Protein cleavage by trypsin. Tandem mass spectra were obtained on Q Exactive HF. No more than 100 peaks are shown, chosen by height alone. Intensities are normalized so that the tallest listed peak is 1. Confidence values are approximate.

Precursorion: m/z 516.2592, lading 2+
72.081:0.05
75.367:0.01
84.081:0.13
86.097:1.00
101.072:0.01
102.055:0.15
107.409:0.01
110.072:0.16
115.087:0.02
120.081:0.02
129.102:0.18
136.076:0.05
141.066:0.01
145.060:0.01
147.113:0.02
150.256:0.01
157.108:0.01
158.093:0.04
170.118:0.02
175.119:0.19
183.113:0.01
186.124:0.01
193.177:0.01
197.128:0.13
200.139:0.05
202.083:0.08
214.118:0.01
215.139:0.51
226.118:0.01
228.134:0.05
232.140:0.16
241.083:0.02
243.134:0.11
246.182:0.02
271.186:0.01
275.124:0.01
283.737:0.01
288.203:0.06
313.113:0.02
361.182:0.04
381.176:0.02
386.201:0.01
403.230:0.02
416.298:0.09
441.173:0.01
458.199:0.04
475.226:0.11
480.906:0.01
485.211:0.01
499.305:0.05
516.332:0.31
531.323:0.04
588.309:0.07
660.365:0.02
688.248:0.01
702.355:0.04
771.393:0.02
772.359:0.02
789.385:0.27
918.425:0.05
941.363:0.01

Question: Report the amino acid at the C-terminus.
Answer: Arginine, written R.

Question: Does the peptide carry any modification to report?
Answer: None to report.

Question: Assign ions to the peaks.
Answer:
* 86.097 = Imm-L/I
* 102.055 = Imm-E
* 157.108 = y1-H2O
* 158.093 = y1-NH3
* 175.119 = y1
* 200.139 = int. NI-CO
* 202.083 = int. SN
* 215.139 = a2
* 228.134 = int. NI
* 232.140 = y2
* 243.134 = b2
* 361.182 = y3
* 458.199 = y4-NH3
* 475.226 = y4
* 588.309 = y5
* 702.355 = y6
* 772.359 = y7-NH3
* 789.385 = y7
* 918.425 = y8

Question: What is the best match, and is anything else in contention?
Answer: IESNINEGR
Confidence: firm, 99%
Close rivals: n/a

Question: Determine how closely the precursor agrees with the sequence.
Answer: The expected m/z is 516.2594, making the error -0.5 ppm.

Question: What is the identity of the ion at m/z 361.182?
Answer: m/z: 361.182 | Ion: y3 | Description: the last 3 residues (EGR), charge 1+

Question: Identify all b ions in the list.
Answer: b2.

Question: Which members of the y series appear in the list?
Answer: y1, y2, y3, y4, y5, y6, y7 and y8.